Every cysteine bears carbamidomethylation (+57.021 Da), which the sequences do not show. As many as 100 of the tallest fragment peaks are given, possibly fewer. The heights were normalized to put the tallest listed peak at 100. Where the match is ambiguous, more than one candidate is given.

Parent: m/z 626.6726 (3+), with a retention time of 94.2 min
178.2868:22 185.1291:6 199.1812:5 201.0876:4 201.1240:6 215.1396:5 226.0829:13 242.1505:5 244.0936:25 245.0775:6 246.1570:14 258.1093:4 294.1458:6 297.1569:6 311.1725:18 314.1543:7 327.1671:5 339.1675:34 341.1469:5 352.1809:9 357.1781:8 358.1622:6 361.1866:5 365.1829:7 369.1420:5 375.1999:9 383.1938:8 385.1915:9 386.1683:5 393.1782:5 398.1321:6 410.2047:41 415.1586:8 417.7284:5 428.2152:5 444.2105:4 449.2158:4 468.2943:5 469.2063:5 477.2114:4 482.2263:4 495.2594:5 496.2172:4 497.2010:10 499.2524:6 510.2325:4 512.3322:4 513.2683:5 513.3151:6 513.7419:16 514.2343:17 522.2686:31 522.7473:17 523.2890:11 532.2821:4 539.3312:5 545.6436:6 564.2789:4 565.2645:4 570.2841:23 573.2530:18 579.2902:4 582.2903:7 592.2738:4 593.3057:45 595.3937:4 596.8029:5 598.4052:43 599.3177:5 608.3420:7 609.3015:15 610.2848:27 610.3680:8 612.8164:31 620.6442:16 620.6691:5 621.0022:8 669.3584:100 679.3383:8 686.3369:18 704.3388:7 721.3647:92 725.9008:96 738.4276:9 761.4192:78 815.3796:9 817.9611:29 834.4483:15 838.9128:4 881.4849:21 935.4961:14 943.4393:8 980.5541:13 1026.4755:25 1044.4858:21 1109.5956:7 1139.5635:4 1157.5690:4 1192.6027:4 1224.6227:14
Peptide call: ENLALLDEVE[+14.0157]QAAHALK, 0.90
PTMs: methylation on E10
Elemental formula: C82H136N22O28
Monoisotopic mass: 1876.9894 Da
Error: +3.5 ppm
Backbone bonds with an ion: 12 of 16
Taxon: Escherichia coli
Measured neutral mass: 1876.996 Da
Order not shown by the fragments: E1-N2, H14-K17
Interpreted peaks: 669.36 y12(2+), 725.90 y13(2+), 761.42 y14(2+), 410.20 b4-H2O, 339.17 b3-H2O, 612.82 y11(2+), 817.96 y15(2+), 244.09 b2, 881.48 y8, 1224.62 y11, 980.55 y9, 226.08 b2-H2O, 523.29 b5-H2O, 738.43 y7, 621.00 prec-NH3(3+), 357.18 b3, 610.37 y6, 1109.60 y10, 185.13 internal-LA, 358.16 internal-LDE, 545.64 y15(3+), 245.08 internal-DE, 539.33 y5, 620.67 prec-H2O(3+), 468.29 y4, 428.22 b4

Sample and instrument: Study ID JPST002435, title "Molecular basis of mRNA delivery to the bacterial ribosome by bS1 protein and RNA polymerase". The specimen is from Escherichia coli. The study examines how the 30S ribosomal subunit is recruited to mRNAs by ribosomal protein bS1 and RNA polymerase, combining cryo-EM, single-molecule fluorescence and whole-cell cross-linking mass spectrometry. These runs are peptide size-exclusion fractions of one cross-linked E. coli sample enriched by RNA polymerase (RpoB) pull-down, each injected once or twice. The sample: fraction: peptide SEC fraction 9. Proteins were subjected to digestion with trypsin. The fragmentation method was HCD, and the measurements were made on Orbitrap Fusion Lumos.